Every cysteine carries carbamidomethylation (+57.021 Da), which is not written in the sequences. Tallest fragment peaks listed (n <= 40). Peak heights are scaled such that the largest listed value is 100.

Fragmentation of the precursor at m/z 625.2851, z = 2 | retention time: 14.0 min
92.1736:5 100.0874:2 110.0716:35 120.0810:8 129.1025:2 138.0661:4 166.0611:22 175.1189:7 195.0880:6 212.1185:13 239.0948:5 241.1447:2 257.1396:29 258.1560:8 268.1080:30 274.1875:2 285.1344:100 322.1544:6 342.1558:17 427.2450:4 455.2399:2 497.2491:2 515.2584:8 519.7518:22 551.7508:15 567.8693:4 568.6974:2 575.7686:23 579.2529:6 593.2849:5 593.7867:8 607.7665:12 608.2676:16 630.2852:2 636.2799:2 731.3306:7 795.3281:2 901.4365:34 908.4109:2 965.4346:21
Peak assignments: 175.1189 -> y1 +R | 322.1544 -> y2 +M[Oxidation] | 579.2529 -> y4 +QE | 795.3281 -> y6 +TD | 908.4109 -> y7 +L | 965.4346 -> y8 +G | 551.7508 -> y9 2+ +H | 285.1344 -> b2 +FH | 342.1558 -> b3 +G | 455.2399 -> b4 +L | 258.1560 -> y2-CH4SO | 515.2584 -> y4-CH4SO | 630.2852 -> y5-CH4SO | 731.3306 -> y6-CH4SO | 901.4365 -> y8-CH4SO | 519.7518 -> y9-CH4SO 2+ | 257.1396 -> a2 | 427.2450 -> a4 | 593.2849 -> prec-CH4SO 2+ | 195.0880 -> internal HG | 110.0716 -> immonium H | 120.0810 -> immonium F
Shortlist:
  FHGLTDQEM[Oxidation]R	high, 99%
Calculated monoisotopic mass: 1248.5557 Da; Precursor error: -0.1 ppm; Intensity explained: 69%; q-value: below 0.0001; Protein match: Lysine--tRNA ligase (lysS, B6EMX2); Observed mass: 1248.556 Da; Order taken from the database: T5-D6, Q7-E8

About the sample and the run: The sample was obtained from Aliivibrio salmonicida LFI1238. Conditions of this sample: strain: LFI1238; medium: minimal medium with 1% beta-chitin as sole carbon source; time: mid-exponential phase. Enzymatic digestion was performed using trypsin. Fragmentation: HCD; instrument: Q Exactive.